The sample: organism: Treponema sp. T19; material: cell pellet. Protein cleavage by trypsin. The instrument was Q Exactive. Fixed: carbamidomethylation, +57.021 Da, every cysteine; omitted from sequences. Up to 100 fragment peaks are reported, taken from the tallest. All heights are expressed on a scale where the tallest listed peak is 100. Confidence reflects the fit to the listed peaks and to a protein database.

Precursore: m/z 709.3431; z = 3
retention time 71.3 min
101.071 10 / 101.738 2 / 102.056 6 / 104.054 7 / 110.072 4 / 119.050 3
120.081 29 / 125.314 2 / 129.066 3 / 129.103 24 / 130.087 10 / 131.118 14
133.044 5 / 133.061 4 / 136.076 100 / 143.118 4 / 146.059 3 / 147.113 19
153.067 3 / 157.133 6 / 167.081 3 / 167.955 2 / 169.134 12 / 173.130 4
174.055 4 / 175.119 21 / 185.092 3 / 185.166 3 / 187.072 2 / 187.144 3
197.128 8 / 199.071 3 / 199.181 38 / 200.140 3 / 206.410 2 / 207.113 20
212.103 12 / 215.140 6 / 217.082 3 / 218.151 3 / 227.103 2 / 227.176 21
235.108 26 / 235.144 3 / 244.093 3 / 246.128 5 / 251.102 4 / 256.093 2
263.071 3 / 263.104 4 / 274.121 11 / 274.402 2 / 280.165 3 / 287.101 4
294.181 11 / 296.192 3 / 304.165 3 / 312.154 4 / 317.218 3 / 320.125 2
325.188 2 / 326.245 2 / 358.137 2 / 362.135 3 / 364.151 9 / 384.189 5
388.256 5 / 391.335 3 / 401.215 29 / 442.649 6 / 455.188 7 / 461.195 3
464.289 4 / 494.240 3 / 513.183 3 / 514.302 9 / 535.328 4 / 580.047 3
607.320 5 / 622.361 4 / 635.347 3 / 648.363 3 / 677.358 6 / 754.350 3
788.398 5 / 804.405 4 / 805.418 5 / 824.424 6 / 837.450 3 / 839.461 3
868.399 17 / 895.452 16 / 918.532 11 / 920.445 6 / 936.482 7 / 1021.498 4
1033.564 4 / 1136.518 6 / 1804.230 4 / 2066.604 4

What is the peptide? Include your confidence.
IIVYDTTM[+15.9949]DYASDSAGLFK (confidence 0.99)

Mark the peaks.
m/z 136.076: imm. Y
m/z 199.181: a2
m/z 120.081: imm. F
m/z 129.103: y1-H2O
m/z 227.176: b2
m/z 147.113: y1
m/z 895.452: y9
m/z 294.181: y2
m/z 130.087: y1-NH3
m/z 104.054: imm. M
m/z 824.424: y8
m/z 535.328: y5
m/z 622.361: y6
m/z 464.289: y4
m/z 326.245: b3

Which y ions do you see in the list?
y1, y2, y4, y5, y6, y8 and y9.

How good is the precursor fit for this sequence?
theoretical_mz=709.3381; error=+7.0 ppm.

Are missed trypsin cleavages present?
No site was missed.